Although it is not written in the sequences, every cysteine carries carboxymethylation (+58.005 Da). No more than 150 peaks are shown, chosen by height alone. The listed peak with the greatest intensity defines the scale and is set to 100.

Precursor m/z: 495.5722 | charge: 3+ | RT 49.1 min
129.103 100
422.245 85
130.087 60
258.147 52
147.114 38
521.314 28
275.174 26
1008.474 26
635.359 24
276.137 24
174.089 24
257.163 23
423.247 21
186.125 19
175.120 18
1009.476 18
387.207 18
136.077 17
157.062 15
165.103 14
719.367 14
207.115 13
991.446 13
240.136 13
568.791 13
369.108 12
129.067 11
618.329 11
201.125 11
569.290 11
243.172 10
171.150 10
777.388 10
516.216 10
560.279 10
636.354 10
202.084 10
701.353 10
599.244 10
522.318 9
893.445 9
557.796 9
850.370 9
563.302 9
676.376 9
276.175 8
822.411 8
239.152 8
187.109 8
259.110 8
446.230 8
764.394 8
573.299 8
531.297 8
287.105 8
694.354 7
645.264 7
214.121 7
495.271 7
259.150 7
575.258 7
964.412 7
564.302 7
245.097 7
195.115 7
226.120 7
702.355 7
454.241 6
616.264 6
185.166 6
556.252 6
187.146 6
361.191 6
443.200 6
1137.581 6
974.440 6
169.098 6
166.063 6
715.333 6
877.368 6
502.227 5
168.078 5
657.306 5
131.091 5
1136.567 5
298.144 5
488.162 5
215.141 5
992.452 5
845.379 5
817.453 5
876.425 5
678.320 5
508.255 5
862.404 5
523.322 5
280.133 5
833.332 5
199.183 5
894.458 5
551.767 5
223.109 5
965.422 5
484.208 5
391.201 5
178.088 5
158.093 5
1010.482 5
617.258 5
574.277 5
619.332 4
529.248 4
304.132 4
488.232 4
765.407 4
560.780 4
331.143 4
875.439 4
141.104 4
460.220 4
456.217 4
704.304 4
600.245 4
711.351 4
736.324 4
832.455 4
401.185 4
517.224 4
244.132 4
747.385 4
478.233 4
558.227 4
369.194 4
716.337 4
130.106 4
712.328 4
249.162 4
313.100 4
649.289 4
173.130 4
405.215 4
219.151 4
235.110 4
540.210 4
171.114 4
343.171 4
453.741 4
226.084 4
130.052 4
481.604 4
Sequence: NSFKDEENVFQK
Probability correct: 0.99
Formula: C65H97N17O23
Calculated monoisotopic mass: 1483.6943 Da
Order taken from the database: N1-S2
Peak identities:
147.114,y_1
275.174,y_2
422.245,y_3
521.314,y_4
635.359,y_5
764.394,y_6
893.445,y_7
1008.474,y_8
1136.567,y_9
568.791,y_9(2+)
202.084,b_2
850.370,b_7
964.412,b_8
129.103,y_1-18
130.087,y_1-17
257.163,y_2-18
258.147,y_2-17
405.215,y_3-17
618.329,y_5-17
875.439,y_7-18
876.425,y_7-17
991.446,y_8-17
560.279,y_9-17(2+)
331.143,b_3-18
460.220,b_4-17
575.258,b_5-17
704.304,b_6-17
833.332,b_7-17
174.089,a_2
361.191,int NVF
391.201,int FKD
478.233,int SFKD
130.106,y_1-18 iso1
131.091,y_1-17 iso1
259.150,y_2-17 iso1
276.175,y_2 iso1
423.247,y_3 iso1
522.318,y_4 iso1
523.322,y_4 iso2
560.780,y_9-17(2+) iso1
569.290,y_9(2+) iso1
619.332,y_5-17 iso1
965.422,b_8 iso1
992.452,y_8-17 iso1
1009.476,y_8 iso1
1010.482,y_8 iso2

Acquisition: In terms of species, the sample is from Sus scrofa. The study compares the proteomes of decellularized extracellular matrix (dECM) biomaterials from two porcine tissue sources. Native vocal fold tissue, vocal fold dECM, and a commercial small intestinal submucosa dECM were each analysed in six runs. Sample details: material: small intestinal submucosa; treatment: decellularized (commercial). Protein digestion was performed with trypsin. Measured on Orbitrap Fusion.